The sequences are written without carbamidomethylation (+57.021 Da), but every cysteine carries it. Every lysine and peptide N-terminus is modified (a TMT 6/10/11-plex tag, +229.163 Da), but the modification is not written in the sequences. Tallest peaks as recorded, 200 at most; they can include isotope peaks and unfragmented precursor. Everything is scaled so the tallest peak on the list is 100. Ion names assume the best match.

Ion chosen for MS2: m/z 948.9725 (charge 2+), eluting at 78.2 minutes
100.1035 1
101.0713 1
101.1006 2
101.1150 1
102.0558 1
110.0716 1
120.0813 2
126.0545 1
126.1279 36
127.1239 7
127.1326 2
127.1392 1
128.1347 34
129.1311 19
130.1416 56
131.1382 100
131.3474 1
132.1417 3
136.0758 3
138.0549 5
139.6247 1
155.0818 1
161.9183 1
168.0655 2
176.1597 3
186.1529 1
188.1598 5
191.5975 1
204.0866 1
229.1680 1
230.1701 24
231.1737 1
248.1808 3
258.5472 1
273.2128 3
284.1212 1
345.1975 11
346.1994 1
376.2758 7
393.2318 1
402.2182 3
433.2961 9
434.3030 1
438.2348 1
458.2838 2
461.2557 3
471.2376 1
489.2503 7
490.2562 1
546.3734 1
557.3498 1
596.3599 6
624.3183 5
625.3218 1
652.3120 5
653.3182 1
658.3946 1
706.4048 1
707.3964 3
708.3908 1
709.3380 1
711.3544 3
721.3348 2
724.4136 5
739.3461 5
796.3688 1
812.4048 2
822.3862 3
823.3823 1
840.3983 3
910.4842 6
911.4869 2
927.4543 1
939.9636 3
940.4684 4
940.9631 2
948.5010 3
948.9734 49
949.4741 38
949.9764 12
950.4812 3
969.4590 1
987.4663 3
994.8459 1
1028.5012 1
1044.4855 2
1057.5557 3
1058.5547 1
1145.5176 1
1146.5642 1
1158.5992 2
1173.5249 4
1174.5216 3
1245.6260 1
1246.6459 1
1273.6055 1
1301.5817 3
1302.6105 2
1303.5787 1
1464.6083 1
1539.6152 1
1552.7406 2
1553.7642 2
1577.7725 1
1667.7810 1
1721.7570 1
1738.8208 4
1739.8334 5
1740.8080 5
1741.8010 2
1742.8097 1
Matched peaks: 101.0713 imm Q | 102.0558 imm E | 120.0813 imm F | 126.1279 reporter | 127.1239 reporter | 127.1326 reporter | 127.1392 reporter | 128.1347 reporter | 129.1311 reporter | 130.1416 reporter | 131.1382 reporter | 132.1417 reporter isotope | 136.0758 imm Y | 230.1701 whole tag | 231.1737 whole tag isotope | 345.1975 b1 | 346.1994 b1 isotope | 376.2758 y1 | 402.2182 b2 | 433.2961 y2 | 434.3030 y2 isotope | 461.2557 a3 | 471.2376 b3-H2O | 489.2503 b3 | 490.2562 b3 isotope | 596.3599 y3 | 624.3183 a4 | 625.3218 a4 isotope | 652.3120 b4 | 653.3182 b4 isotope | 706.4048 y4-H2O | 707.3964 y4-NH3 | 711.3544 a5 | 721.3348 b5-H2O | 724.4136 y4 | 739.3461 b5 | 822.3862 b6-H2O | 823.3823 b6-H2O isotope | 840.3983 b6 | 910.4842 y6 | 911.4869 y6 isotope | 939.9636 precursor-H2O 2+ | 940.4684 precursor-NH3 2+ | 940.9631 precursor-NH3 2+ isotope | 948.9734 precursor 2+ | 949.4741 precursor 2+ isotope | 949.9764 precursor 2+ 2nd isotope | 950.4812 precursor 2+ 3rd isotope | 969.4590 b7-H2O | 987.4663 b7 | 1044.4855 b8 | 1057.5557 y7 | 1058.5547 y7 isotope | 1158.5992 y8 | 1173.5249 b9 | 1174.5216 b9 isotope | 1245.6260 y9 | 1301.5817 b10 | 1552.7406 y12
Peptide: DGSYSTFGEQYGK (99%)
Modifications: only the fixed ones | Molecular formula: C79[13C]8H127N17[15N]2O28 | Theoretical neutral mass: 1895.9307 Da | Share of listed intensity explained: 86% | Cleavages seen: 12 of 12 | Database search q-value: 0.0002 | Protein: Alpha-2-macroglobulin (A2M, A0A8C0PDB0) | Species: Canis lupus

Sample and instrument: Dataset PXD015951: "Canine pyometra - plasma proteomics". The sample material stems from Canis lupus familiaris. Plasma proteome profiles of dogs with pyometra, a uterine inflammatory disease from secondary bacterial infection, were compared with clinically healthy dogs. Six healthy and six affected bitches were analysed with TMT sixplex labelling, with a pooled internal standard in each set. enzyme=trypsin. Data acquired on Q Exactive Plus.